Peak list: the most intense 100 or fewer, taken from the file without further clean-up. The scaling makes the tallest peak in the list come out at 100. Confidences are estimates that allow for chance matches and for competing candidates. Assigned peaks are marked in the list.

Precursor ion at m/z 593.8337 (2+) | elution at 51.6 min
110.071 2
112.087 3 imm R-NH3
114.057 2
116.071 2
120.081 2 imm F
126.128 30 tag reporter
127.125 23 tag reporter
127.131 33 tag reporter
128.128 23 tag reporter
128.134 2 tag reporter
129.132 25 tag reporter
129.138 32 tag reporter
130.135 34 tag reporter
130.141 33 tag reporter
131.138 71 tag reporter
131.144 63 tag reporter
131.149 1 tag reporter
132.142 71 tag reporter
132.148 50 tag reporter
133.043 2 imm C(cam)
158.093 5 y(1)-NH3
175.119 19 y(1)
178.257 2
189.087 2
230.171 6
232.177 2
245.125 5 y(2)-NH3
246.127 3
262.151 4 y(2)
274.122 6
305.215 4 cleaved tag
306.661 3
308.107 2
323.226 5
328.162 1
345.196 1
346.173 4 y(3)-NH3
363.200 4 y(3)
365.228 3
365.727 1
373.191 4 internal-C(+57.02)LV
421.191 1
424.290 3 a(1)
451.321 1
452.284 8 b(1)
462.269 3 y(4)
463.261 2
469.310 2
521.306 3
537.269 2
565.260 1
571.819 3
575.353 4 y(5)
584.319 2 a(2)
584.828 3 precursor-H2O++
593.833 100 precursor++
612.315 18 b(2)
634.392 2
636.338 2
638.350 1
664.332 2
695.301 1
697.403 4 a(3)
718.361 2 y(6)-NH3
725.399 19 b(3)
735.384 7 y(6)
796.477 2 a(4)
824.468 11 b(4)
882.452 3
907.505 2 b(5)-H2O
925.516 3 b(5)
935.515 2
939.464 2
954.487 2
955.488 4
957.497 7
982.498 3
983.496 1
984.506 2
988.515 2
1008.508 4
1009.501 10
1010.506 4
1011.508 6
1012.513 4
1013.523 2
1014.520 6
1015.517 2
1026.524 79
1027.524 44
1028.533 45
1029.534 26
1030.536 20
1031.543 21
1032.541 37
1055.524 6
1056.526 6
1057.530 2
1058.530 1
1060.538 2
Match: (+304.21)-FC(+57.02)LVTSR (almost certain)
Mass error: +2.3 ppm; Intensity explained: 64%; Backbone bonds with an ion: 6 of 6; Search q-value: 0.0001; Taxon: Mus musculus; Observed mass: 1185.653 Da

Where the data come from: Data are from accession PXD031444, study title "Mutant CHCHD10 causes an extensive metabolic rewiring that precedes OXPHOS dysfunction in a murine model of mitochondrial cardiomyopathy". This sample is of Mus musculus origin. Conditions of this sample: material: heart. The proteins underwent trypsin digestion. These are HCD spectra acquired on Orbitrap Fusion Lumos.